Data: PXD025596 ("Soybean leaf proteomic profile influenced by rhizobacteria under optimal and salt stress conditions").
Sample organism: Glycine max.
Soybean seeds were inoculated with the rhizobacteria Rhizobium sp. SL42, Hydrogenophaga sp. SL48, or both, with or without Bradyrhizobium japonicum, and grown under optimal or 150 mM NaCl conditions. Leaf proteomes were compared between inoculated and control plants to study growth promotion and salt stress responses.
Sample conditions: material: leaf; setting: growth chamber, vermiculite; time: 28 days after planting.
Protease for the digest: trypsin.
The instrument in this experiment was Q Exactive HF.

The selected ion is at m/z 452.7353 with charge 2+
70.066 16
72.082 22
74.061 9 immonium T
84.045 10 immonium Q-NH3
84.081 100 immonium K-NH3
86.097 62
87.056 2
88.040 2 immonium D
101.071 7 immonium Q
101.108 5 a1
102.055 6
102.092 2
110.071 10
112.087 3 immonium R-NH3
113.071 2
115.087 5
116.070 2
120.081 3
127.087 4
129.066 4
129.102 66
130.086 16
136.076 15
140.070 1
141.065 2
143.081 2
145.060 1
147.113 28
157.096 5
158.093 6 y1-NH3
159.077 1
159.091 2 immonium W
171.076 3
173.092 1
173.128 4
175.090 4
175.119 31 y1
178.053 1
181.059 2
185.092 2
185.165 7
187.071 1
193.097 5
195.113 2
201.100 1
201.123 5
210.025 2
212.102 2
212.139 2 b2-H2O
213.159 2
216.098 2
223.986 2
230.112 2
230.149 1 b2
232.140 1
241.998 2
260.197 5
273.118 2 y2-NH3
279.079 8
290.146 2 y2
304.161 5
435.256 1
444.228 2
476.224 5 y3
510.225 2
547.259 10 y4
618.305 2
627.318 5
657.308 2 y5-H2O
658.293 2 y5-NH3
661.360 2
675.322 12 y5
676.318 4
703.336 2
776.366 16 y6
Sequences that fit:
- KTQAWDR 0.99
PTMs: none
Formula: C39H61N13O12
Calculated mass: 903.4563 Da
Precursor error: -0.2 ppm
Explained intensity: 39%
Bonds covered: 6 of 6
Order taken from the database: none